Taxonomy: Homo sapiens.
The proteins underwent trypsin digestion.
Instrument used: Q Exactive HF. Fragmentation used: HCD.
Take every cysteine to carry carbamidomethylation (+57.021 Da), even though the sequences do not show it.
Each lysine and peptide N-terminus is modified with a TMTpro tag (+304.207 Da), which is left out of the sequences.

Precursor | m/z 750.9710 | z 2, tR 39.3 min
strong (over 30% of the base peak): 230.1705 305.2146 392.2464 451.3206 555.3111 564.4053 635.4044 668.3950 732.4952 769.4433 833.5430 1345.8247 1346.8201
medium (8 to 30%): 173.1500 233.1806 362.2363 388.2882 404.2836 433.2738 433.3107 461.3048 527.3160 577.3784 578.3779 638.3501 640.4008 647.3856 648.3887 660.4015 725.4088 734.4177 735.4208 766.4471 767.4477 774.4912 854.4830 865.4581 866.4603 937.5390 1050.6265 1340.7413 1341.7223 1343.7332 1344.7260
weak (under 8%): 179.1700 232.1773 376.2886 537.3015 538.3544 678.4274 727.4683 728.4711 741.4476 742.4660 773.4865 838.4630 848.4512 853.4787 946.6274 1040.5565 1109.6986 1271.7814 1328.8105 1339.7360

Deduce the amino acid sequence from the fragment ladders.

With m/z 750.9710 and charge 2+, the precursor has a neutral mass of 1499.927 Da.

We read the y series from the C-terminus, starting from water plus a proton (19.018):
y1 451.3206: +432.3028 = K(+304.21)
y2 564.4053: +113.0847 = L/I
y4 732.4952: +168.0899 = tentatively A + P, order unknown
y5 833.5430: +101.0478 = T
y6 946.6274: +113.0844 = L/I
y7 1109.6986: +163.0712 = Y
MH+ minus the last y ion: 391.24 = S with the terminal +304.21

Series: b; read from: N-terminus; start: a proton (1.007):
b1 392.2464: +391.2391 = S with the terminal +304.21
b2 555.3111: +163.0647 = Y
b3 668.3950: +113.0839 = L/I
b4 769.4433: +101.0483 = T
b6 937.5390: +168.0957 = tentatively A + P, order unknown
b7 1050.6265: +113.0875 = L/I
MH+ minus water minus the last b ion: 432.30 = K(+304.21)

From these steps alone: SYLT[168.0957]LK. L is written for L/I.

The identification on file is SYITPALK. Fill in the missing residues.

PA accounts for the 168.0957 gap (calc. 168.090).
Whole peptide: calculated 1499.921 Da, measured 1499.927.

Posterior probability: 99%
Peak labels:
305.2146,intact tag
392.2464,b1
433.3107,y1-18
451.3206,y1
527.3160,a2
537.3015,b2-18
555.3111,b2
564.4053,y2
640.4008,a3
668.3950,b3
732.4952,y4
741.4476,a4
769.4433,b4
833.5430,y5
937.5390,b6
946.6274,y6
1050.6265,b7
1109.6986,y7